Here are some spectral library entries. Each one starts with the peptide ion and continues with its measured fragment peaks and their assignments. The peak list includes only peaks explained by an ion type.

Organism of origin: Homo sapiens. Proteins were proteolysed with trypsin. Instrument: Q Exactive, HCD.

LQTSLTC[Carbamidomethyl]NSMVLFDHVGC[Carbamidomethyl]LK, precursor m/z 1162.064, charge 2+
101.071,97 (Imm-Q)
110.071,131 (Imm-H)
147.113,96 (y1+)
171.076,86 (internal TS-H2O)
189.086,77 (internal TS)
212.102,102 (internal QT-H2O)
225.123,214 (b2-NH3+)
230.113,154 (internal QT)
242.149,999 (b2+)
260.195,120 (y2+)
262.085,75 (internal TC[Carbamidomethyl])
284.160,339 (internal TSL-H2O)
302.170,139 (internal TSL)
325.186,133 (b3-H2O+)
343.197,276 (b3+)
403.214,96 (internal TSLT)
412.217,327 (b4-H2O+)
420.227,128 (y3+)
430.229,151 (b4+)
477.248,727 (y4+)
525.304,117 (b5-H2O+)
576.316,316 (y5+)
626.347,70 (b6-H2O+)
713.372,671 (y6+)
828.399,325 (y7+)
975.469,453 (y8+)
1041.494,93 (y18++)
1088.550,576 (y9+)
1187.616,289 (y10+)
1318.666,192 (y11+)
1405.681,197 (y12+)
1519.734,158 (y13+)
1679.772,142 (y14+)
Confidence: 99%